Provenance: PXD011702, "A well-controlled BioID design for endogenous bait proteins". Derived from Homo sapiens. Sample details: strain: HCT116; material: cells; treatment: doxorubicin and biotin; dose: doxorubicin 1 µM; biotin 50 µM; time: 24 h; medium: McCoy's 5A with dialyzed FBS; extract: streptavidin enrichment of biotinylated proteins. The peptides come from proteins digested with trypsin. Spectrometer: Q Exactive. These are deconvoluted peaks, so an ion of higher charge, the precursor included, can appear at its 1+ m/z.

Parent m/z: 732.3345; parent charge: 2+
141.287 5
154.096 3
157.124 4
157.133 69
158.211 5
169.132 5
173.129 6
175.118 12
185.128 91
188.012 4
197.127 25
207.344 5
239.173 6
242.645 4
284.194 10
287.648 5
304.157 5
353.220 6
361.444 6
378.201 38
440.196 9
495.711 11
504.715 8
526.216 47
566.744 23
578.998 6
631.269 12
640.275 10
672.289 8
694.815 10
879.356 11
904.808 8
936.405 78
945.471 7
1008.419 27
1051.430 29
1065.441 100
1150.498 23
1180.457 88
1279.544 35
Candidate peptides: {"ALVDGPC[+305.0682]TQVR": "fairly confident, 85%"}
Modified residues: glutathionylation on C7
Monoisotopic mass: 1462.6544 Da
Bond coverage: 5 of 10
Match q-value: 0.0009
Organism: Homo sapiens
Precursor neutral mass: 1462.654 Da
Order not fixed by the main ion series: A1-L2, P6-V10
Peak labels: y7 (1065.441), b2 (185.128), y8 (1180.457), a2 (157.133), y9 (1279.544), y6 (1008.419), y1 (175.118), y9-H2O++ (631.269), y6-H2O++ (495.711), b3 (284.194), y9++ (640.275), y6++ (504.715)